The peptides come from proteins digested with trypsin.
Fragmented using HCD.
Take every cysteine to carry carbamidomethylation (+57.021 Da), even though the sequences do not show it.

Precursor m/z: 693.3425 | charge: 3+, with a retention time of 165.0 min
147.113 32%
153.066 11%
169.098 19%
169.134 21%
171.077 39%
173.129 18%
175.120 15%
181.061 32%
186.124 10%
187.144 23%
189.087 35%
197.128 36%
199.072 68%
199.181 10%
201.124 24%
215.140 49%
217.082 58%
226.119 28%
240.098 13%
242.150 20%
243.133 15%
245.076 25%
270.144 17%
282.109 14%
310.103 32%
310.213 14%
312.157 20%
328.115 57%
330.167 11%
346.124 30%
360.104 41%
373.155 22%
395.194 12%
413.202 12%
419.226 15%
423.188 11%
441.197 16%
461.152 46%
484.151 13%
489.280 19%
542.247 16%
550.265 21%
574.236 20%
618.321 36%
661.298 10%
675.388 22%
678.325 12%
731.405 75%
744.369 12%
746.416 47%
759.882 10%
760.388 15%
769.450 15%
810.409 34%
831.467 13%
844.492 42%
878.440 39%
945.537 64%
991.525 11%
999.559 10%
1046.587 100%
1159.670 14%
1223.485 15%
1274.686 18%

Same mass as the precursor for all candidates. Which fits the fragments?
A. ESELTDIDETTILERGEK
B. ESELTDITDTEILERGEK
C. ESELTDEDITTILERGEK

C, ESELTDEDITTILERGEK.

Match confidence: high, 99%
Assigned peaks: 1046.587 -> y9 | 731.405 -> y6 | 199.072 -> b2-H2O | 945.537 -> y8 | 217.082 -> b2 | 328.115 -> b3-H2O | 215.140 -> int. LT | 461.152 -> int. TDED | 844.492 -> y7 | 360.104 -> int. DED | 197.128 -> int. LT-H2O | 618.321 -> y5 | 189.087 -> a2 | 810.409 -> y14++ | 147.113 -> y1 | 346.124 -> b3 | 245.076 -> int. DE | 187.144 -> int. LT-CO | 312.157 -> int. SEL-H2O | 489.280 -> y4 | 1274.686 -> y11 | 542.247 -> b5-H2O | 441.197 -> b4-H2O | 243.133 -> int. EL | 760.388 -> y13++ 13C | 1159.670 -> y10 | 330.167 -> int. SEL | 759.882 -> y13++